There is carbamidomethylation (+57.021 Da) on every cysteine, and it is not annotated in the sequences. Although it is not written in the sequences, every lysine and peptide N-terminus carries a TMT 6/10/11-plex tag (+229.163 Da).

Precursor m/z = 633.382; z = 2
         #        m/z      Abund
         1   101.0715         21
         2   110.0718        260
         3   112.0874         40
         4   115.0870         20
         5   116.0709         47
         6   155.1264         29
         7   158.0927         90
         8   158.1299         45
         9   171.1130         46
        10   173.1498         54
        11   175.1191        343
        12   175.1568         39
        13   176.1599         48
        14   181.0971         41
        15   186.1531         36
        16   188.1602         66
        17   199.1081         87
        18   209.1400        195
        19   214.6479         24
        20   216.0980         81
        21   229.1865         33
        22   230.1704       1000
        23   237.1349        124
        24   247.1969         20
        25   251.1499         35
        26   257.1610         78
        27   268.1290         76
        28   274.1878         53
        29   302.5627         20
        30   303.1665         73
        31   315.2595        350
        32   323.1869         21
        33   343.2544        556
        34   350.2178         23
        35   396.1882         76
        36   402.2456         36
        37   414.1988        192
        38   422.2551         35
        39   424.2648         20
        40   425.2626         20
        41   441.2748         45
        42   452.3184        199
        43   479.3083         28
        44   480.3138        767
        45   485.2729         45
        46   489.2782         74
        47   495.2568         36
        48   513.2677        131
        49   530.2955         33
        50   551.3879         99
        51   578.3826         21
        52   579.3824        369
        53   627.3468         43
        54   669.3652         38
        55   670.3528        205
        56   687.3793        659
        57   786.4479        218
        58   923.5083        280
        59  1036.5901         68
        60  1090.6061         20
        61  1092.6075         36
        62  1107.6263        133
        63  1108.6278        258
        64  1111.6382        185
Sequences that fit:
  LHVPTSQVR	confident
Calculated monoisotopic mass: 1264.7455 Da; Bond coverage: 7 of 8; Organism: Mus musculus; Measured neutral mass: 1264.749 Da
Annotated peaks: 101.0715 is immonium Q | 110.0718 is immonium H | 112.0874 is immonium R-NH3 | 158.0927 is y1-NH3 | 171.1130 is internal PT-CO | 175.1191 is y1 | 181.0971 is internal PT-H2O | 199.1081 is internal PT | 209.1400 is internal HV-CO | 216.0980 is internal SQ | 230.1704 is cleaved tag | 237.1349 is internal HV | 257.1610 is y2-NH3 | 274.1878 is y2 | 315.2595 is a1 | 343.2544 is b1 | 402.2456 is y3 | 414.1988 is internal PTSQ | 452.3184 is a2 | 480.3138 is b2 | 489.2782 is y4 | 513.2677 is internal PTSQV | 551.3879 is a3 | 579.3824 is b3 | 669.3652 is y6-H2O | 670.3528 is y6-NH3 | 687.3793 is y6 | 786.4479 is y7 | 923.5083 is y8

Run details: Source organism: Mus musculus. Recorded for this sample: material: skeletal muscle. The protease used was trypsin. Mass spectrometer used: Q Exactive HF.